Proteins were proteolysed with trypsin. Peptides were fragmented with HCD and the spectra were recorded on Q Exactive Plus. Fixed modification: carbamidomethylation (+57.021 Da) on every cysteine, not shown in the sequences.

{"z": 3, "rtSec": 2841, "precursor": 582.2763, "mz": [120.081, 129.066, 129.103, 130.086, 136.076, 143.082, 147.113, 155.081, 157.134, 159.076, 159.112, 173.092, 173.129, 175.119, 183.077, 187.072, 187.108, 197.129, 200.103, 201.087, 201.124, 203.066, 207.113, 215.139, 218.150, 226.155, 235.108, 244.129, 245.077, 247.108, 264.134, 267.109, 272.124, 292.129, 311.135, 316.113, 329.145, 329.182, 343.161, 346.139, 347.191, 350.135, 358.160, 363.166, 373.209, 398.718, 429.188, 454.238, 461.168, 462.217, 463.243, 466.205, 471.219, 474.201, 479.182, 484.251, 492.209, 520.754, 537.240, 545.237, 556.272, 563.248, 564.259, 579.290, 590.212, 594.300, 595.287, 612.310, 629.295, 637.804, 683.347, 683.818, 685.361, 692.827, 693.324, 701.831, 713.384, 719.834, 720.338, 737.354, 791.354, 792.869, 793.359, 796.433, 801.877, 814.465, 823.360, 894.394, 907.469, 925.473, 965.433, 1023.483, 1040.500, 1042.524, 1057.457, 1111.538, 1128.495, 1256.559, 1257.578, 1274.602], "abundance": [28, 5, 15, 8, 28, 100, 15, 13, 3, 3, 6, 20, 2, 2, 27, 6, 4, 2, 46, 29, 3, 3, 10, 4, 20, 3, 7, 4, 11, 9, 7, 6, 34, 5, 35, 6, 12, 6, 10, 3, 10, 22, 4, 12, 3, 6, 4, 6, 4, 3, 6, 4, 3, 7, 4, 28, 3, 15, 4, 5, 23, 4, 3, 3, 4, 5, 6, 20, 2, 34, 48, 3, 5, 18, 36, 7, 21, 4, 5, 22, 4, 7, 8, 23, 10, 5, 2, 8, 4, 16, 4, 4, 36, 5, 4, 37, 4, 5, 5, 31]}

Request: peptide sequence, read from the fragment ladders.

Precursor at m/z 582.2763 and 3+, hence neutral mass 1743.807 Da.

y ions in order from the C-terminus, measured from water plus a proton (19.018):
y1 147.113: +128.095 = K
y2 218.150: +71.037 = A
y3 347.191: +129.041 = E
y4 484.251: +137.060 = H
y5 612.310: +128.059 = Q
y6 683.347: +71.037 = A
y7 796.433: +113.086 = L/I
y8 925.473: +129.040 = E
y9 1040.500: +115.027 = D
y10 1111.538: +71.038 = A
y11 1274.602: +163.064 = Y
Final y -> MH+: 470.21 = a gap that this step does not resolve

b-ion ladder, read starting at the N-terminus, from a single proton (1.007):
b2 143.082: +142.075 = perhaps A + A
b3 272.124: +129.042 = E
b4 343.161: +71.037 = A
b5 471.219: +128.058 = Q

The steps fix <142.075>EAQYADELAQHEAK, where a mass stands for residues that they leave open. L = Leu or Ile.

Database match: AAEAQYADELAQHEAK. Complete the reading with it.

142.075: AA, 142.074 by calculation
Peptide mass: 1743.806 Da (calculated).

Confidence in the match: near certain, 99%
Fragment annotation: 129.103 -> y(1)-H2O | 130.086 -> y(1)-NH3 | 136.076 -> immonium Y | 143.082 -> b(2) | 147.113 -> y(1) | 159.076 -> int AD-CO | 173.092 -> int AE-CO | 183.077 -> int AE-H2O | 187.072 -> int AD | 200.103 -> int AQ | 201.087 -> int AE | 201.124 -> y(2)-NH3 | 207.113 -> int YA-CO | 218.150 -> y(2) | 235.108 -> int YA | 244.129 -> a(3) | 245.077 -> int DE | 264.134 -> int QY-CO | 267.109 -> int HE | 272.124 -> b(3) | 292.129 -> int QY | 311.135 -> int EAQ-H2O | 316.113 -> int ADE | 329.145 -> int EAQ | 329.182 -> y(3)-H2O | 343.161 -> b(4) | 347.191 -> y(3) | 350.135 -> int YAD | 358.160 -> int DEL | 363.166 -> int AQY | 398.718 -> y(7)^2 | 454.238 -> y(8)-H2O^2 | 463.243 -> y(8)^2 | 466.205 -> int AQHE | 471.219 -> b(5) | 484.251 -> y(4) | 492.209 -> int EAQY | 520.754 -> y(9)^2 | 556.272 -> y(10)^2 | 594.300 -> y(5)-H2O | 595.287 -> y(5)-NH3 | 612.310 -> y(5) | 629.295 -> y(11)-NH3^2 | 637.804 -> y(11)^2 | 683.347 -> y(6) | 692.827 -> y(12)-H2O^2 | 693.324 -> y(12)-NH3^2 | 701.831 -> y(12)^2 | 737.354 -> y(13)^2 | 792.869 -> y(14)-H2O^2 | 793.359 -> y(14)-NH3^2 | 796.433 -> y(7) | 801.877 -> y(14)^2 | 907.469 -> y(8)-H2O | 925.473 -> y(8) | 1023.483 -> y(9)-NH3 | 1040.500 -> y(9) | 1111.538 -> y(10) | 1257.578 -> y(11)-NH3 | 1274.602 -> y(11)